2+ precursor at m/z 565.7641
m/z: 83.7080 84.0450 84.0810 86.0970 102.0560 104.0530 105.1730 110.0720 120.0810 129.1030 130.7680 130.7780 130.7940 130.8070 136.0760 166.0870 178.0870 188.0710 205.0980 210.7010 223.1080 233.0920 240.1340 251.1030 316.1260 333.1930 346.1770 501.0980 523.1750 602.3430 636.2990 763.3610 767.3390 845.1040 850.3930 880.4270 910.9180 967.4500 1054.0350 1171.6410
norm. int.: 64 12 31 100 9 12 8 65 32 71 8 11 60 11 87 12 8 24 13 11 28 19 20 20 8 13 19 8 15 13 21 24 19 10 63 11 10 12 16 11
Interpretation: YSLMSSEKW (prob. 0.99)
PTMs: none
Molecular formula: C51H75N11O16S
Bond coverage: 6 of 8
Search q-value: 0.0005
Protein match: Transmembrane protein 39B (TMEM39B, Q9GZU3)
Protein positions: 438-446
Protein's organism: Homo sapiens
Precursor neutral mass: 1129.514 Da
Order not fixed by the main ion series: S5-E7
Fragment assignments: 84.0450 is Imm-E-H2O, 84.0810 is Imm-K-NH3, 86.0970 is Imm-L/I, 102.0560 is Imm-E, 104.0530 is Imm-M, 136.0760 is Imm-Y, 205.0980 is y1, 223.1080 is a2, 233.0920 is b2-H2O, 251.1030 is b2, 333.1930 is y2, 346.1770 is b3-H2O, 636.2990 is y5, 767.3390 is y6, 880.4270 is y7, 967.4500 is y8

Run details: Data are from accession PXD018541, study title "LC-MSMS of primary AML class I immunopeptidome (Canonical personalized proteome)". Material from Homo sapiens was analysed. The study sought tumor-specific antigens for an anti-leukemia vaccine by deep profiling of MHC class I-presented peptides from primary acute myeloid leukemia samples of 19 patients. Immunopeptidomes were searched against personalized canonical proteomes derived from each patient's RNA sequencing. One patient sample was expanded as a xenograft tumor in immunodeficient mice. Conditions of this sample: material: leukemic blasts; clinical group: acute myeloid leukemia; extract: MHC class I peptides. Take into account that no protease digestion was applied to these peptides. Analysis was carried out on Q Exactive HF.